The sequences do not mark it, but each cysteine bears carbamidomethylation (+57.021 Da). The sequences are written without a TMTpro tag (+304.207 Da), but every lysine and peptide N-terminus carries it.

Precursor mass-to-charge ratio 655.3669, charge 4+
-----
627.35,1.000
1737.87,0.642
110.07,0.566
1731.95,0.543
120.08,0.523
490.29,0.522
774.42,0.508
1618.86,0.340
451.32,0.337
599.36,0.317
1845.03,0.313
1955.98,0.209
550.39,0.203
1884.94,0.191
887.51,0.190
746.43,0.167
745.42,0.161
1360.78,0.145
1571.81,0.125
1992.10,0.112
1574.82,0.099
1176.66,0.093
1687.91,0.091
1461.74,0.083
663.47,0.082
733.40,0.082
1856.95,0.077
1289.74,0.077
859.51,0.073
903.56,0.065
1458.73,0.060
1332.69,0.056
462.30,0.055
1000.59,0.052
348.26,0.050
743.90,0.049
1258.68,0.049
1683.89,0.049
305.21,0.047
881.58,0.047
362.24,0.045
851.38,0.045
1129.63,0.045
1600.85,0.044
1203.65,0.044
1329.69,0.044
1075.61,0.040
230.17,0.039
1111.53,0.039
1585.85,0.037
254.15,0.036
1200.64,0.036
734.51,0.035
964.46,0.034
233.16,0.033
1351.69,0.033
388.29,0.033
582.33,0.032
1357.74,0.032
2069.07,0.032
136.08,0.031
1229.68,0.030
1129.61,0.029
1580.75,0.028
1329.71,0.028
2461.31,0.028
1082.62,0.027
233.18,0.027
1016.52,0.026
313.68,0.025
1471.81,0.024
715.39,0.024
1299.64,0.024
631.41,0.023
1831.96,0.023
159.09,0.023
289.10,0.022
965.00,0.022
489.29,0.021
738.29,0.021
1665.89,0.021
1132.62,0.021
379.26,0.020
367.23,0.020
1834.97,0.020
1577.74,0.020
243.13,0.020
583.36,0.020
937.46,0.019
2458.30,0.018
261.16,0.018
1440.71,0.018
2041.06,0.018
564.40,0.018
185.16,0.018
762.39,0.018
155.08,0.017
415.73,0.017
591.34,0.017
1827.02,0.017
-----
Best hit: GQHFILEEAITGDFALVK and a sodium ion in place of a proton (+21.982 Da), position not fixed by the fragments
Estimated confidence: 90%
Also possible: none in contention
Organism: Rattus norvegicus
Peak assignments: 451.32 [y1 +K], 550.39 [y2 +V], 663.47 [y3 +L], 734.51 [y4 +A], 881.58 [y5 +F], 1075.61 [y7 +GD[+21.9819]], 1176.66 [y8 +T], 1289.74 [y9 +I], 1360.78 [y10 +A], 745.42 [y11^2 +E], 1618.86 [y12 +E], 1731.95 [y13 +L], 1845.03 [y14 +I], 1992.10 [y15 +F], 362.24 [b1 +G], 490.29 [b2 +Q], 627.35 [b3 +H], 774.42 [b4 +F], 887.51 [b5 +I], 1000.59 [b6 +L], 1129.63 [b7 +E], 1258.68 [b8 +E], 1329.71 [b9 +A], 1737.87 [b13], 1884.94 [b14 +F], 1955.98 [b15 +A], 2069.07 [b16 +L], 1471.81 [y11-H2O], 1827.02 [y14-H2O], 462.30 [a2], 599.36 [a3], 746.43 [a4], 859.51 [a5], 1856.95 [a14], 2041.06 [a16], 233.16 [FI-CO internal], 243.13 [LE internal], 261.16 [FI internal], 110.07 [imm(H)], 120.08 [imm(F)], 305.21 [whole tag]

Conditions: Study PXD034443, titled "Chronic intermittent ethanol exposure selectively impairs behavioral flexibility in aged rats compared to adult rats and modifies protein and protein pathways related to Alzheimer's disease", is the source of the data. Organism(s): Rattus norvegicus. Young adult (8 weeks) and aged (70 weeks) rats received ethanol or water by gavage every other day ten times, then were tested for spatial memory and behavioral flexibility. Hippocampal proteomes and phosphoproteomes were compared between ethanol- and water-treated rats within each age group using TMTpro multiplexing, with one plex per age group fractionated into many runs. The sample: material: hippocampus; time: aged (70 weeks old at start); tmt mix: ethanol gavage and water gavage rats; fraction: 17. Digestion was done with trypsin. Tandem mass spectra were obtained on Q Exactive HF.